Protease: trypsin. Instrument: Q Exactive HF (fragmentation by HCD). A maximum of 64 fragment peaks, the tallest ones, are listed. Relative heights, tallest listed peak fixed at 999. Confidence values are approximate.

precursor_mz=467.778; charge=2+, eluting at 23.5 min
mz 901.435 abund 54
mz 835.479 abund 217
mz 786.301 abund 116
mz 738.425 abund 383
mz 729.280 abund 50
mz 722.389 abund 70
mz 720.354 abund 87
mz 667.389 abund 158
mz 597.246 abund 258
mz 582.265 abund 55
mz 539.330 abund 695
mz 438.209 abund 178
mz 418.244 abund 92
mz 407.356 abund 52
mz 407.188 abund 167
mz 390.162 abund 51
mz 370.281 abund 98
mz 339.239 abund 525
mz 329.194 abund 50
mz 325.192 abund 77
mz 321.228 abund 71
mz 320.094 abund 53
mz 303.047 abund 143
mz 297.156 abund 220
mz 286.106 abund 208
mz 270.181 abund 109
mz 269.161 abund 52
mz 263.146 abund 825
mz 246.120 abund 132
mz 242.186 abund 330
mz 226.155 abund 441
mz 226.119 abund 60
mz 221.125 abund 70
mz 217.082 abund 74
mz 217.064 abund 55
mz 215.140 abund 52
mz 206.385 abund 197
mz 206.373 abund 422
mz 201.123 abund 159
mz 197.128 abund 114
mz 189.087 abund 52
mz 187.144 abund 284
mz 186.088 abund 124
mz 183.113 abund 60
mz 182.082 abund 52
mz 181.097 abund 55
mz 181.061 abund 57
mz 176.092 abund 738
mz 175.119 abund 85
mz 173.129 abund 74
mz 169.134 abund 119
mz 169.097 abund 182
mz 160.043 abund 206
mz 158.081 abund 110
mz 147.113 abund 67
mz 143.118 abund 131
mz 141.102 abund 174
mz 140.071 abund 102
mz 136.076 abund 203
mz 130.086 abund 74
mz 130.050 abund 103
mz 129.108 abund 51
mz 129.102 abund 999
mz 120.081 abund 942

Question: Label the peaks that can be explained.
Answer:
- y1, 175.119
- y3, 329.194
- y5, 539.330
- y6, 667.389
- y7, 738.425
- y8, 835.479
- y8^2, 418.244
- b2, 197.128
- a2, 169.134

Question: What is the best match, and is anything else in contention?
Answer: VPAQPLGPR
ID confidence: 0.99

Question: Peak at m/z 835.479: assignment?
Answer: The signal at m/z 835.479 corresponds to y8, namely the last 8 residues (PAQPLGPR), charge 1+.

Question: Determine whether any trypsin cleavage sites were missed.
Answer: There are none.

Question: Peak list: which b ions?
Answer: b2.

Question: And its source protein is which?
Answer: Intercellular adhesion molecule 1 (ICAM1, P05362), residues 345 to 353.